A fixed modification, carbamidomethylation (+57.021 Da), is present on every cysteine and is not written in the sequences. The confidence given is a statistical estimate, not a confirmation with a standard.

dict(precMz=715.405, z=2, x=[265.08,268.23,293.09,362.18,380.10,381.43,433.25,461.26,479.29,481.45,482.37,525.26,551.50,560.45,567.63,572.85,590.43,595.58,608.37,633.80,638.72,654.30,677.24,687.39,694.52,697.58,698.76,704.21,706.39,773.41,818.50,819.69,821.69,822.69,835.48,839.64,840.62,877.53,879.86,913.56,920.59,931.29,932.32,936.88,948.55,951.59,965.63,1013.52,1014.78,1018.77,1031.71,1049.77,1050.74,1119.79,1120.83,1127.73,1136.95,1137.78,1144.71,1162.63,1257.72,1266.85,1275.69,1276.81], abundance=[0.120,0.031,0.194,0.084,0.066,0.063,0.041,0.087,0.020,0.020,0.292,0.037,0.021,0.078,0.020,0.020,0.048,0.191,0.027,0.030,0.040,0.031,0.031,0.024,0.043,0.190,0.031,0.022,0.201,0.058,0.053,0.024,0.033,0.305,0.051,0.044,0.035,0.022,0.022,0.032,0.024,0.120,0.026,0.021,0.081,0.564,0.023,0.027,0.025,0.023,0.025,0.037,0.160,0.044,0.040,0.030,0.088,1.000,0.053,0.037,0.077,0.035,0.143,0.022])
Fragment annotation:
268.23  y2
381.43  y3
482.37  y4
595.58  y5
822.69  y7
951.59  y8
1050.74  y9
1137.78  y10
1266.85  y11
293.09  b2
380.10  b3
479.29  b4
608.37  b5
835.48  b7
948.55  b8
1049.77  b9
1162.63  b10
1275.69  b11
1119.79  y10-H2O
362.18  b3-H2O
461.26  b4-H2O
590.43  b5-H2O
818.50  b7-NH3
1031.71  b9-H2O
1144.71  b10-H2O
1257.72  b11-H2O
265.08  a2
920.59  a8
706.39  prec-H2O^2+
819.69  b7-NH3 iso1
1276.81  b11 iso1
Peptide candidates:
1. YESVENLLTLIK[Label:13C(6)15N(2)] | 99%
PTMs: a heavy SILAC label on K12; Chemical formula: C59[13C]6H108N12[15N]2O21; Precursor neutral mass: 1428.795 Da

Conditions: Sample species: Staphylococcus aureus subsp. aureus str. Newman. Experimental condition: strain: Newman; material: cells; medium: chemically defined medium without methionine; treatment: methionine addition after methionine deprivation; dose: 10 mM methionine. Digestion: trypsin. The fragment scans are low resolution (about ±0.5 m/z).